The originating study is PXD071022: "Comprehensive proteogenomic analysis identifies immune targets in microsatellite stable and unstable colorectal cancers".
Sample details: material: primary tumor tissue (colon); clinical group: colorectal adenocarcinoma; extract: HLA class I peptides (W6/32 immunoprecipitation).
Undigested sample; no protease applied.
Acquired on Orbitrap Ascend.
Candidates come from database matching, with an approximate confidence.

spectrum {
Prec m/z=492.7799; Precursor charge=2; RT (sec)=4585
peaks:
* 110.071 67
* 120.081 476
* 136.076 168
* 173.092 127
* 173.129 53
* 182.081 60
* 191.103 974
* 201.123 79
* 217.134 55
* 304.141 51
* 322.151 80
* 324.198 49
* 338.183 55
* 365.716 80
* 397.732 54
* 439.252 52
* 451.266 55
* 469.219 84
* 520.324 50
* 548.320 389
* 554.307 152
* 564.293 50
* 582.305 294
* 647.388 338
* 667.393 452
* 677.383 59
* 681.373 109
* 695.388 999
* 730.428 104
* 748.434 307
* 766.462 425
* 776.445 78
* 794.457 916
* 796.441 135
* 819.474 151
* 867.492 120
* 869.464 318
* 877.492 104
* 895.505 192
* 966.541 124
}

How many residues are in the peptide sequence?
The peptide has 9 residues.

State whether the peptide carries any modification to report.
No, none.

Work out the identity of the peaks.
191.103: y2, 469.219: b4, 582.305: b5, 695.388: b6, 794.457: b7, 397.732: b7^2, 895.505: b8, 173.092: y2-H2O, 819.474: y8-H2O, 564.293: b5-H2O, 677.383: b6-H2O, 776.445: b7-H2O, 877.492: b8-H2O, 439.252: b8-H2O^2, 217.134: a2, 554.307: a5, 667.393: a6, 766.462: a7, 173.129: int(VT-CO), 201.123: int(VT), 304.141: int(PSH-H2O), 322.151: int(PSH), 338.183: int(SHL), 451.266: int(SHLL), 548.320: int(PSHLL), 647.388: int(PSHLLV), 110.071: immonium H, 120.081: immonium F

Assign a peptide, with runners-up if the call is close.
FPSHLLVTA [confident]

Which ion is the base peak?
That peak, m/z 695.388, is b6: the first 6 residues (FPSHLL), charge 1+.

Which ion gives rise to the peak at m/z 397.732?
The peak at m/z 397.732 comes from b7^2, that is, the first 7 residues (FPSHLLV), charge 2+.

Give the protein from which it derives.
TBC1 domain family member 23 (TBC1D23, Q9NUY8), residues 606 to 614.

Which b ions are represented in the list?
b4, b5, b6, b7 and b8.